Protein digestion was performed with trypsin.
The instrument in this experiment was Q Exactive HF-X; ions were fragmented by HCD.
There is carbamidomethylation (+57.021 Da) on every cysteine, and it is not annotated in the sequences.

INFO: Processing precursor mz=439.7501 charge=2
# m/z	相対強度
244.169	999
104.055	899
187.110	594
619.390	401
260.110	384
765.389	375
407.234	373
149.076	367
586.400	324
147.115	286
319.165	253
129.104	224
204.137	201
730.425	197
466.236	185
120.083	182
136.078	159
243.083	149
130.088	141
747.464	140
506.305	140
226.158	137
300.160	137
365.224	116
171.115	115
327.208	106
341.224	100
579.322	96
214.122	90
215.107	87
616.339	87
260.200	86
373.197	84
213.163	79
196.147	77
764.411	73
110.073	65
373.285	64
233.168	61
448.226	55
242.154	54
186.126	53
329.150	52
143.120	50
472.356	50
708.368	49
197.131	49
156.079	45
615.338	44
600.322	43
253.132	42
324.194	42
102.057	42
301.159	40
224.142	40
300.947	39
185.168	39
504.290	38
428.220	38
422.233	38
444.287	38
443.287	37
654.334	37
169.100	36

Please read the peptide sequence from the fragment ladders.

The uncharged mass of the precursor at m/z 439.7501 (2+) is 877.486 Da.

For the y series, read from the C-terminus and start from water plus a proton (19.018):
y1 147.115: +128.097 = K
y2 244.169: +97.054 = P
y3 407.234: +163.065 = Y
y4 506.305: +99.071 = V
y5 619.390: +113.085 = L/I
Whole peptide (MH+) minus the last y ion: 259.10 = a gap that may be C(+57.02) + V, or M + Q (this step gives no order)

b fragments, read from the N-terminus, starting with one proton (1.007):
b2 260.110: +259.103 = a gap that may be C(+57.02) + V, or M + Q (this step gives no order)
b3 373.197: +113.087 = L/I

Combined: {259.103}LVYPK. These steps give only the mass of each gap. Read L as L or I.

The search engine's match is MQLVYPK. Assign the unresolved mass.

Gap 259.103 -> MQ (259.099)
The whole peptide comes to 877.473 Da, against 877.486 measured.

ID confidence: 0.99
Identified fragments: 104.055 = imm M, 129.104 = y1-18, 130.088 = y1-17, 136.078 = imm Y, 147.115 = y1, 185.168 = internal LV-28, 213.163 = internal LV, 226.158 = y2-18, 242.154 = internal QL, 243.083 = b2-17, 244.169 = y2, 260.110 = b2, 341.224 = internal QLV, 373.197 = b3, 407.234 = y3, 504.290 = internal QLVY, 506.305 = y4, 619.390 = y5, 730.425 = y6-17